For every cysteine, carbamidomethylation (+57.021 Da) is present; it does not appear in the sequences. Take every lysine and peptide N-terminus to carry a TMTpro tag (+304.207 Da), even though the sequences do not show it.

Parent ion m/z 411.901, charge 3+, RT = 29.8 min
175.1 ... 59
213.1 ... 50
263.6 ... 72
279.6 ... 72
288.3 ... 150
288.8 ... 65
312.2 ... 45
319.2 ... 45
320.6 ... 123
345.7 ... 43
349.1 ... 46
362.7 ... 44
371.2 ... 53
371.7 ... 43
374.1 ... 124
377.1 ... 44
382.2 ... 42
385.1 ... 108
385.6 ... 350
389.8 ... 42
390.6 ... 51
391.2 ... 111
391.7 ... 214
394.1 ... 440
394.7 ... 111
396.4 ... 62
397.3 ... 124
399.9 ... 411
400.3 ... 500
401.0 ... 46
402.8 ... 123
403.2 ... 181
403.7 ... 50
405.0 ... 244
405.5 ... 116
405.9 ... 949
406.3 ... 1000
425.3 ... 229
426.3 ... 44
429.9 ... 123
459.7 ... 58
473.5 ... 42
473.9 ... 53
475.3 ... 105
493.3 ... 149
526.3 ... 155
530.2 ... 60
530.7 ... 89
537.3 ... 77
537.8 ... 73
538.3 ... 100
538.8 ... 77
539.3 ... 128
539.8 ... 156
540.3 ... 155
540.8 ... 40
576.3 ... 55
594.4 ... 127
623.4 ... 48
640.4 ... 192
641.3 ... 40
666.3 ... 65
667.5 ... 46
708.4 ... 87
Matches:
1. STTNTHLR, secure
Mods: only the fixed ones; Formula: C45[13C]7H89N15[15N]2O17; Calculated mass: 1232.6798 Da; Matched intensity: 30%; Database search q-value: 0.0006; From protein: Arginine deiminase (arcA, A0A291QI64); Residues: 367-374; Observed mass: 1232.681 Da; Residues the ladder does not order: S1-T2
Peaks accounted for: 175.1 y1 +R; 288.3 y2 +L; 425.3 y3 +H; 526.3 y4 +T; 640.4 y5 +N; 320.6 y5^2; 493.3 b2 +ST; 594.4 b3 +T; 708.4 b4 +N; 405.5 b5^2 +T; 473.9 b6^2 +H; 475.3 b2-H2O; 576.3 b3-H2O; 406.3 prec-H2O^3; 426.3 y3 M+1; 641.3 y5 M+1

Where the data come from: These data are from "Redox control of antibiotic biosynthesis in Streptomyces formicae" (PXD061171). Sample organism: Streptomyces formicae. Conditions of this sample: material: whole-cell biomass; medium: SFM agar; time: 5 days growth. Protein cleavage by trypsin. Fragmentation by CID; spectra measured on Orbitrap Eclipse. Low-resolution MS/MS; allow 0.5 m/z on fragment masses.